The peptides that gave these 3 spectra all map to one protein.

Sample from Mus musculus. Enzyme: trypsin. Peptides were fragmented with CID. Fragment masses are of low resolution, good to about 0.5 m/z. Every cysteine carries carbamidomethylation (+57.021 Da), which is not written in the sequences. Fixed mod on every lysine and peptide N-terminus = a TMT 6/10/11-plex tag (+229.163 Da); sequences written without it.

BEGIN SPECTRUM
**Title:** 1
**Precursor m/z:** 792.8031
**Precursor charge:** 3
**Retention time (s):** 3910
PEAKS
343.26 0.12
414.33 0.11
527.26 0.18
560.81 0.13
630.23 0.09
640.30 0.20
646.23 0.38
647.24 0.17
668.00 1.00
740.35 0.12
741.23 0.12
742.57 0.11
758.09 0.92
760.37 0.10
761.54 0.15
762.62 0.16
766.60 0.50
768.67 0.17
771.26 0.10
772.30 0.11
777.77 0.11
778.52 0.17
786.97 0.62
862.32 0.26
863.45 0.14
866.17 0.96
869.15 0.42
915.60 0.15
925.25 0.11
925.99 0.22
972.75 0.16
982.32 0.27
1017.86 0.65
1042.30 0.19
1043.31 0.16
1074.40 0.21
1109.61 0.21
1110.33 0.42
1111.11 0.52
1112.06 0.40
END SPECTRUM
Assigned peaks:
b1 343.26
b3 527.26
b4 640.30
y4 646.23
y4 isotope 647.24
y8++ 668.00
b5 741.23
b10++ 758.09
y10++ 768.67
prec-H2O+++ 786.97
y6 862.32
y6 isotope 863.45
b12++ 866.17
y12++ 869.15
b13++ 915.60
y13++ 925.25
y14++ 982.32
y15++ 1017.86
Peptide call: IALITVSDKDTDVNGK
Certainty: confident

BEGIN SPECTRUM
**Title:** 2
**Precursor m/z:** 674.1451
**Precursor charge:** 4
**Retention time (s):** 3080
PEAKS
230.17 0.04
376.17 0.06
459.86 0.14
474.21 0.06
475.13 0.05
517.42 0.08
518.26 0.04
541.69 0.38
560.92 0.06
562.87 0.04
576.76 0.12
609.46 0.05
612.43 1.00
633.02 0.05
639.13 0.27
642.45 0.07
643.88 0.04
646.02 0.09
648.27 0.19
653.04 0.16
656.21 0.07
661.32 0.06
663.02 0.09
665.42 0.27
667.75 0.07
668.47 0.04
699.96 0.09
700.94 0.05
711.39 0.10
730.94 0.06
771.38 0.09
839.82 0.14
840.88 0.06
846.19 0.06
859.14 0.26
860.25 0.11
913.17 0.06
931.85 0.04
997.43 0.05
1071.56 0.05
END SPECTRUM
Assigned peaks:
y1 376.17
b11+++ 541.69
b9++ 576.76
b13+++ 612.43
b14+++ 646.02
y4 661.32
y14+++ 665.42
b5 699.96
b16+++ 711.39
y10++ 771.38
y11++ 839.82
y6 859.14
y12++ 913.17
y14++ 997.43
Peptide call: SASPQPAFHLKPDTPVSVK
Certainty: confident

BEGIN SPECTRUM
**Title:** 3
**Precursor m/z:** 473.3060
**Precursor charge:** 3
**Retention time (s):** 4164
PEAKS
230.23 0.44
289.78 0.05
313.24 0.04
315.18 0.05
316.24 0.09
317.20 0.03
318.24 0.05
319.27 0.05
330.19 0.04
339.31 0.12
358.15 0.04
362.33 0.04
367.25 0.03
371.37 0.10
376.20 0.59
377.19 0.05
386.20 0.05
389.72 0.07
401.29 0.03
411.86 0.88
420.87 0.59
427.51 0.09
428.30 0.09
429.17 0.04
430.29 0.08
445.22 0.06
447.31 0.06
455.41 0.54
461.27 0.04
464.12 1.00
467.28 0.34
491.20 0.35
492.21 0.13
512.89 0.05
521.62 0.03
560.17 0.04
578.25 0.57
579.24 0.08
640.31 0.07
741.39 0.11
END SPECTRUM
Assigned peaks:
a1 315.18
y4++ 339.31
y1-H2O 358.15
b5++ 371.37
y1 376.20
y1 isotope 377.19
a2 386.20
y5++ 389.72
b6-H2O++ 411.86
b6++ 420.87
b7-H2O++ 455.41
b7++ 464.12
prec-H2O+++ 467.28
y2 491.20
y2 isotope 492.21
y3 578.25
y3 isotope 579.24
b4 640.31
b5 741.39
Peptide call: IALITVSDK
Certainty: confident

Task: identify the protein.
Protocadherin 9 (Pcdh9, F8VPK8).

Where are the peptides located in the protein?
IALITVSDK (383-391), IALITVSDKDTDVNGK (383-398), SASPQPAFHLKPDTPVSVK (941-959).

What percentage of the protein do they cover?
35 of 1237 residues (3%).